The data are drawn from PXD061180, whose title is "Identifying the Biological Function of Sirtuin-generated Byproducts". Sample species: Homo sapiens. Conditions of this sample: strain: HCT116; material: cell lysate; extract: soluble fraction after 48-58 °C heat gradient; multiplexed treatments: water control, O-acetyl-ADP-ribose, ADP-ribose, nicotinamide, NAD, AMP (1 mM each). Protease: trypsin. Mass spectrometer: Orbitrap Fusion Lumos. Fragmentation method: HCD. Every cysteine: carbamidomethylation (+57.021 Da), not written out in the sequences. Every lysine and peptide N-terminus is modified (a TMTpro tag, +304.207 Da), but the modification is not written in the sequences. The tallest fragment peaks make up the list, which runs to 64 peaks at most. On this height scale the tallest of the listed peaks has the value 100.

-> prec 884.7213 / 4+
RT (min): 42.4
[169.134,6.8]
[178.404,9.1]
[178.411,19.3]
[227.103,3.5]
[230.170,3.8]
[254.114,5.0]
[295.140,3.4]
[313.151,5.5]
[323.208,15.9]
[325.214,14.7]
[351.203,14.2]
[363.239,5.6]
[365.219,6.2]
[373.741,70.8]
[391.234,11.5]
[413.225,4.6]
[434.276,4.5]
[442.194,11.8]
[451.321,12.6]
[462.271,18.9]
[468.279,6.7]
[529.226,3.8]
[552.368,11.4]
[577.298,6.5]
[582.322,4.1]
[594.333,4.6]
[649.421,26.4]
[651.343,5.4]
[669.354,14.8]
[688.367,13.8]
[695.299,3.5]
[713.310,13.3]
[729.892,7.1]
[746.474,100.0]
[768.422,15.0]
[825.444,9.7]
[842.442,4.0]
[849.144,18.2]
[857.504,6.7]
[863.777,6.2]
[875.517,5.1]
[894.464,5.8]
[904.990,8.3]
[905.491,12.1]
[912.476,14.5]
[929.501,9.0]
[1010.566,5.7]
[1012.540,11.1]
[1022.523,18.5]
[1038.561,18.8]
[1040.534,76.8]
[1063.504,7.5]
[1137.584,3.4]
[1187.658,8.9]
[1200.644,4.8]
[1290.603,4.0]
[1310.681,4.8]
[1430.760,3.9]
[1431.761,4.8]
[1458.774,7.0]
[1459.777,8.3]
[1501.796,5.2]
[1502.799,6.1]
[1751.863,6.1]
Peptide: YGGSVGSQPPPVAPEPGPVPSSPSQEPPTK [0.99]
Molecular formula: C146[13C]14H249N35[15N]4O50
Monoisotopic mass: 3534.8492 Da
Precursor mass error: +2.0 ppm
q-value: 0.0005
Protein match: UBX domain-containing protein 1 (UBXN1, Q04323)
Organism: Homo sapiens
Measured neutral mass: 3534.856 Da
Order not shown by the fragments: P10-V12, P14-E15, P16-V19, P20-S22, P23-Q25
Fragment ions:
int(PE): 227.103
int(SQP-H2O): 295.140
int(SQP): 313.151
y3 2+: 325.214
int(PGPV): 351.203
int(PPVA): 365.219
y4 2+: 373.741
int(PPPV): 391.234
int(PSQE): 442.194
y1: 451.321
int(PPPVA): 462.271
b1: 468.279
y2: 552.368
int(PEPGPV): 577.298
b3: 582.322
y8 2+: 594.333
y3: 649.421
b4-H2O: 651.343
b4: 669.354
y11 2+: 729.892
y4: 746.474
b5: 768.422
b6: 825.444
y5-H2O: 857.504
y5: 875.517
b7-H2O: 894.464
y15 2+: 904.990
y15 2+ iso1: 905.491
b7: 912.476
a8: 1012.540
b8-H2O: 1022.523
b8: 1040.534
b9: 1137.584
y8: 1187.658
b12: 1430.760
b12 iso1: 1431.761
y11: 1458.774
y11 iso1: 1459.777
b13: 1501.796
b13 iso1: 1502.799